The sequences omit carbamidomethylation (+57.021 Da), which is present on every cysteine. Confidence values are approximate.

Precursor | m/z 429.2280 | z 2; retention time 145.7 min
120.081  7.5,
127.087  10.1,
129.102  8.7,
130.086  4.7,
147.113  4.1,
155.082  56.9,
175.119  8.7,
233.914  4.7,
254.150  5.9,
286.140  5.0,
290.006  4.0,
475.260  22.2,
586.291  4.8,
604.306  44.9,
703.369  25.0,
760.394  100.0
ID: PGVEAQTR [0.99]
Mods: none
Theoretical neutral mass: 856.4403 Da
Error: +1.4 ppm
Bonds covered: 5 of 7
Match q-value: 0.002
Protein's organism: Cupriavidus metallidurans
Measured neutral mass: 856.441 Da
Cleavage: one end was not made by the enzyme
Fragment matches: 175.12: y1, 475.26: y4, 604.31: y5, 703.37: y6, 760.39: y7, 155.08: b2, 254.15: b3, 586.29: y5-H2O, 127.09: a2, 286.14: int. GVE

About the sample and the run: Derived from Cupriavidus metallidurans CH34. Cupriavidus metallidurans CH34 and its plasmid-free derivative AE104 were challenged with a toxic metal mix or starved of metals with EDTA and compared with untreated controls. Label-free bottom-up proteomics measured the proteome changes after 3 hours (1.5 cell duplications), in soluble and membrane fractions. Experimental condition: medium: Tris-buffered mineral salt medium with sodium gluconate. The proteins were cleaved with trypsin. Acquired on Orbitrap Exploris 480 with HCD.